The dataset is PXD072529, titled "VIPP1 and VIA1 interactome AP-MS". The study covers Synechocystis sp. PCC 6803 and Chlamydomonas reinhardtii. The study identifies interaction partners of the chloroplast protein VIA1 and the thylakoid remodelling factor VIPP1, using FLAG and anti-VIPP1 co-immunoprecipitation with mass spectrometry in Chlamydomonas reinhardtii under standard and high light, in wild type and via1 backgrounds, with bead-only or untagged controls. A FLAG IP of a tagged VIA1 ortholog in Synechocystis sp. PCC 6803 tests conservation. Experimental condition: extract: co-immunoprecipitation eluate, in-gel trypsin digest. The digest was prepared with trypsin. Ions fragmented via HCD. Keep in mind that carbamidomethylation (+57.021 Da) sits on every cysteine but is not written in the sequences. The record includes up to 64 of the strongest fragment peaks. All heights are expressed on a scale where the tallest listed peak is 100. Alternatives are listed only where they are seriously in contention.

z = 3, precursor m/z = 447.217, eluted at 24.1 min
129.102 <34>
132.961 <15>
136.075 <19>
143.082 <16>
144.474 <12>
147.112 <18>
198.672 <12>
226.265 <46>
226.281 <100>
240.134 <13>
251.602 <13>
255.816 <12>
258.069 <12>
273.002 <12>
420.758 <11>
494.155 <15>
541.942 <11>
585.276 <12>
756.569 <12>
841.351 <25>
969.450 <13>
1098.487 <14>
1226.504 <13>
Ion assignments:
147.11: y1 +K
841.35: y7
969.45: y8 +K
1098.49: y9 +E
143.08: b2 +AA
129.10: y1-H2O
136.08: immonium Y
Peptide: AAVEKEDYDTAK - 90%
Calculated monoisotopic mass: 1338.6303 Da
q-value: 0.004
From protein: Centrosomal protein of 104 kDa (CHLRE_10g431150v5, A0A2K3D9W0)
Measured neutral mass: 1338.629 Da